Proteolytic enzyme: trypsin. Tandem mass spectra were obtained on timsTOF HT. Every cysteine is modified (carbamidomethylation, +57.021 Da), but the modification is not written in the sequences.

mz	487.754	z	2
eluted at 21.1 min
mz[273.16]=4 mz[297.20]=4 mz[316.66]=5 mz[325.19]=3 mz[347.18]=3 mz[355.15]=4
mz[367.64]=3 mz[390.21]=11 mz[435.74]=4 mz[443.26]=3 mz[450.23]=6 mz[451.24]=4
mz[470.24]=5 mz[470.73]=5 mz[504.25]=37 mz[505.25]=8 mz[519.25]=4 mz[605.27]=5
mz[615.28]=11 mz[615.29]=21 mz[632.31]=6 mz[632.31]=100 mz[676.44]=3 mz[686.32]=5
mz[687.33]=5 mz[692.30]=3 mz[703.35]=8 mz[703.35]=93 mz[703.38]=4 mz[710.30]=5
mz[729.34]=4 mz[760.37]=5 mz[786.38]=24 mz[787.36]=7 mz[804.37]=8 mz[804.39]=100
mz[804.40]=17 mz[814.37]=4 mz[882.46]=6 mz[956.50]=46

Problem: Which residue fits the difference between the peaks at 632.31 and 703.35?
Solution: Subtraction gives 71.04, which matches the residue mass of alanine (A) (71.04).

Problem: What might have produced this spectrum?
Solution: GLTAQNNTR, probability 99%

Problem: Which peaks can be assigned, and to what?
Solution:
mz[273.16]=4 [?] mz[297.20]=4 [?] mz[316.66]=5 [?] mz[325.19]=3 [b4-H2O] mz[347.18]=3 [?] mz[355.15]=4 [?]
mz[367.64]=3 [?] mz[390.21]=11 [y3] mz[435.74]=4 [?] mz[443.26]=3 [?] mz[450.23]=6 [y8-H2O(2+)] mz[451.24]=4 [?]
mz[470.24]=5 [?] mz[470.73]=5 [?] mz[504.25]=37 [y4] mz[505.25]=8 [?] mz[519.25]=4 [?] mz[605.27]=5 [?]
mz[615.28]=11 [?] mz[615.29]=21 [?] mz[632.31]=6 [?] mz[632.31]=100 [y5] mz[676.44]=3 [?] mz[686.32]=5 [y6-NH3]
mz[687.33]=5 [?] mz[692.30]=3 [?] mz[703.35]=8 [y6] mz[703.35]=93 [?] mz[703.38]=4 [?] mz[710.30]=5 [?]
mz[729.34]=4 [?] mz[760.37]=5 [?] mz[786.38]=24 [y7-H2O] mz[787.36]=7 [?] mz[804.37]=8 [?] mz[804.39]=100 [y7]
mz[804.40]=17 [?] mz[814.37]=4 [?] mz[882.46]=6 [?] mz[956.50]=46 [?]

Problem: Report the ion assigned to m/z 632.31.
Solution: The ion observed at m/z 632.31 is y5. It represents the last 5 residues (QNNTR), charge 1+.